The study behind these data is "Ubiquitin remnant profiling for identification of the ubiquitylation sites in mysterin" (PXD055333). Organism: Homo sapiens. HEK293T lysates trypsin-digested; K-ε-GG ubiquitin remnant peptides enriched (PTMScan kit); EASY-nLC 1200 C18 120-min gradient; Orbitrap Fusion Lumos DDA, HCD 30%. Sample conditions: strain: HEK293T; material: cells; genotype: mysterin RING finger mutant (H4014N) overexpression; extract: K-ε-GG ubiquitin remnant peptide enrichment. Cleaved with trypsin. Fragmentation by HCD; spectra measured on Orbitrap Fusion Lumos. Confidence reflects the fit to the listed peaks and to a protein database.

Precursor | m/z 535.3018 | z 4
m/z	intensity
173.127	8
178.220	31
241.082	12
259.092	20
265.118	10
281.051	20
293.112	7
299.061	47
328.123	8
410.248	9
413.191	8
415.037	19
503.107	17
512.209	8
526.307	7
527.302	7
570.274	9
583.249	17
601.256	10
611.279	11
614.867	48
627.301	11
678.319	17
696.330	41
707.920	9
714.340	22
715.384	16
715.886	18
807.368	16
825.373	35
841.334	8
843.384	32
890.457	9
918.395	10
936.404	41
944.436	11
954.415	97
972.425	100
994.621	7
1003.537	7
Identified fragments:
526.31 → y4
994.62 → y7 +K[GG]II
614.87 → y9²⁺ +PH
410.25 → y9³⁺
707.92 → y11²⁺ +SV
512.21 → b5
611.28 → b6 +V
Peptide call: TSHGEVISVPHK[GG]IITHLR (fairly high, 90%)
Molecular formula: C94H156N30O27
Calculated monoisotopic mass: 2137.1756 Da
Precursor error: +1.2 ppm
Intensity explained: 12%
Protein: Metaxin-1 (MTX1, Q13505)
Residues: 207-224
Species: Homo sapiens
Measured neutral mass: 2137.178 Da